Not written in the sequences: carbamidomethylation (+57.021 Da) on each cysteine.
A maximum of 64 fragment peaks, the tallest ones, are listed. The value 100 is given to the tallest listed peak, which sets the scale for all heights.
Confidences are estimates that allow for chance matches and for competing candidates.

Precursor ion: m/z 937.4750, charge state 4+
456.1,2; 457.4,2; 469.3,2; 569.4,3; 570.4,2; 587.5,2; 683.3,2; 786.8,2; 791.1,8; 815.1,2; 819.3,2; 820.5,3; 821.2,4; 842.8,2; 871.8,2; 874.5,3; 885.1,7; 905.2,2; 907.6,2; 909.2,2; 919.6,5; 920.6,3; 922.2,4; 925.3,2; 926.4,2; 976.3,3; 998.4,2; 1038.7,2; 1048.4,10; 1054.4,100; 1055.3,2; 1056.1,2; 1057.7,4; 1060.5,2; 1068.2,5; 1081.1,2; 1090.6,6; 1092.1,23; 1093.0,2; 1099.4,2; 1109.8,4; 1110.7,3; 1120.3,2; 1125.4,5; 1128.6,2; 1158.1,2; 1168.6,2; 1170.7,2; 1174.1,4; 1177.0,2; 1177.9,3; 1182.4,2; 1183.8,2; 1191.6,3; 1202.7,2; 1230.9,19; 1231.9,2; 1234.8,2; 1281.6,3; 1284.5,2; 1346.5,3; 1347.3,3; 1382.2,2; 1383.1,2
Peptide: QVFVIPGNEAMTPIAEVHTEISEPDHQAILDFAK
Est. probability: 90%
Close rivals: n/a
Modified residues: none
Calculated mass: 3745.8662 Da
Mass error: +1.3 ppm
Cleavages seen: 4 of 33
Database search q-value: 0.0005
Protein match: Phosphoribosylamine--glycine ligase (purD, A0A0H3K7Y5)
Position in protein: 27-60
Species: Staphylococcus aureus
Observed mass: 3745.871 Da
Order not shown by the fragments: Q1-V4, P6-E9, A10-T12, P13-K34
Peak labels: 569.4: b5-H2O, 587.5: b5, 1048.4: y29-H2O^3, 1054.4: y29^3, 1092.1: y30^3, 1230.9: y22^2, 1382.2: y25^2

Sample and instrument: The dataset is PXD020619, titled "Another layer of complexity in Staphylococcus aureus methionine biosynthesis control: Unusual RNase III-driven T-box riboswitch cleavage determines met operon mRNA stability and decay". The sample under study is from Staphylococcus aureus subsp. aureus str. Newman. Protease for the digest: trypsin. How were the ions fragmented? By CID. Expect fragment mass errors of up to 0.5 m/z.